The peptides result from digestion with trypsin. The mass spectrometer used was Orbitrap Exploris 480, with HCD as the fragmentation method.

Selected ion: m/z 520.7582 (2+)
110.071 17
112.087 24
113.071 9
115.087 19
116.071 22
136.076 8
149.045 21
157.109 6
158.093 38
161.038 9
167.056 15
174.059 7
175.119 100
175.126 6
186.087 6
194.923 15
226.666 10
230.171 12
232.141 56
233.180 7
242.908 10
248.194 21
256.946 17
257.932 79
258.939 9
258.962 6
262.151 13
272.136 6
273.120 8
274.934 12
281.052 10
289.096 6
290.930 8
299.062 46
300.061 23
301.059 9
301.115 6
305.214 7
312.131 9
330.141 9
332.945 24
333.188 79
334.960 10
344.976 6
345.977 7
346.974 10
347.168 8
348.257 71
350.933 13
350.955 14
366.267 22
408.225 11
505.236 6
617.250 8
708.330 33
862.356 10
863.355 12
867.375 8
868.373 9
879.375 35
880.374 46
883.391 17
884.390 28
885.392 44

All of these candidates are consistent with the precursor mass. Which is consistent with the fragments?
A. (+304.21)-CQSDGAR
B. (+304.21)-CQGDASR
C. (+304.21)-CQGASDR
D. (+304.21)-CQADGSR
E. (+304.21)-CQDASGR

B
Per candidate, the matched b and y ions number 3 for A, 6 for B, 3 for C, 4 for D and 4 for E.

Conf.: 95%
Fragment ions: 112.087 Imm-R-NH3; 157.109 y1-H2O; 158.093 y1-NH3; 175.119 y1; 262.151 y2; 301.115 internal QGD; 305.214 tag ion; 333.188 y3; 408.225 b1; 505.236 y5; 708.330 b4